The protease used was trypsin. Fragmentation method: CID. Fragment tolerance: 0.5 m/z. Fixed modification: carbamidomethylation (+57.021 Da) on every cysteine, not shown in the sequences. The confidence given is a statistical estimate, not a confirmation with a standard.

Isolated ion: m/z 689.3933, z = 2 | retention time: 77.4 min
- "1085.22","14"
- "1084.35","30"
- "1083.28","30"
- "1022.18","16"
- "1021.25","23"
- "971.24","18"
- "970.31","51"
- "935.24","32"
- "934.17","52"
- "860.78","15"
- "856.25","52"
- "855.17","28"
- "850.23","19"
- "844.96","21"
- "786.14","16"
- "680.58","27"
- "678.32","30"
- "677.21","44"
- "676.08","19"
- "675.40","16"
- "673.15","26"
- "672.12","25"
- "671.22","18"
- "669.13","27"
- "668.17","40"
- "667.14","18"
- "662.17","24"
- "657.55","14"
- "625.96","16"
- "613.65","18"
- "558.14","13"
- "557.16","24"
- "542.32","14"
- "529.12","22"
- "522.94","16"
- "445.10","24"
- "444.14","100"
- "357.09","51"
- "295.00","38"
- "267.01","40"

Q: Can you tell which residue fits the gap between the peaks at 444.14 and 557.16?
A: The two peaks differ by 113.02; this matches leucine or isoleucine (L/I), residue mass 113.08.

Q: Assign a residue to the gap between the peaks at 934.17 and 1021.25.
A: The spacing of 87.08 matches serine (S), whose residue mass is 87.03.

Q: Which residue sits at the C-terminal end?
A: Lysine, written K.

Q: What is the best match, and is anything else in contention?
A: FFIDGLQLSPLK, probability 0.99

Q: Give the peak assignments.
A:
y4: 444.14
b8: 934.17
y9: 970.31
y3: 357.09
a2: 267.01
b2: 295.00
b8 iso1: 935.24
y10: 1083.28
y8: 855.17
y5: 557.16
y4 iso1: 445.10
b9: 1021.25
y6-H2O: 667.14
y9 iso1: 971.24
b4: 522.94
b9 iso1: 1022.18
y10++: 542.32

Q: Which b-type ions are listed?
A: b2, b4, b8 and b9.

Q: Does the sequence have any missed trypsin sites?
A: None were missed.